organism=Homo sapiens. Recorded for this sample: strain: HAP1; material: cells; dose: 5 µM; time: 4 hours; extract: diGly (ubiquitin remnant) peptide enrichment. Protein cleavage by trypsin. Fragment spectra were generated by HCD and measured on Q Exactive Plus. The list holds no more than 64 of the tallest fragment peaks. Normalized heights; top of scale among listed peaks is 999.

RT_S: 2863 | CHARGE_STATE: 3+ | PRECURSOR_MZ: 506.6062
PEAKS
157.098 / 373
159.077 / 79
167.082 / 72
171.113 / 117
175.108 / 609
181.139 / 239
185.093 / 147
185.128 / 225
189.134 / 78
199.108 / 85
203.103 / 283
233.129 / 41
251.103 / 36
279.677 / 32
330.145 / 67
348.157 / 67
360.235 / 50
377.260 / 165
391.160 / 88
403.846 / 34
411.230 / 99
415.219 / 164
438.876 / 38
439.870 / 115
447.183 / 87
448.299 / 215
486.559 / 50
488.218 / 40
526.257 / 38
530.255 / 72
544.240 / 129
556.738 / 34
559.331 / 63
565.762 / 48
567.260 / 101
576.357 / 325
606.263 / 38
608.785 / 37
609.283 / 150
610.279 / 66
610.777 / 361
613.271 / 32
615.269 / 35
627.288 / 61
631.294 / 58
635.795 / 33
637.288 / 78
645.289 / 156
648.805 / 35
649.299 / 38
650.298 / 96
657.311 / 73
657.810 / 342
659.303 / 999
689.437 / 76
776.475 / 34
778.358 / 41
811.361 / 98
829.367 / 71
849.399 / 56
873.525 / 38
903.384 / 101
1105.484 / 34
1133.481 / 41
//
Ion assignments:
y5 576.357
y1 181.139
y4 448.299
y3 377.260
b6 645.289
PPYAD internal 544.240
a2 171.113
b8-H2O 811.361
b2 199.108
y3^2 189.134
y6 689.437
b5 530.255
b8 829.367
y5-NH3 559.331
y3-NH3 360.235
y8 873.525
y7 776.475
Proposed sequence: TPPYADPSLQAPVR[Label:13C(6)] - secure, 99%
Calculated monoisotopic mass: 1516.7981 Da
Precursor mass error: -0.9 ppm
Bond coverage: 9 of 13
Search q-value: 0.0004
Neutral mass: 1516.797 Da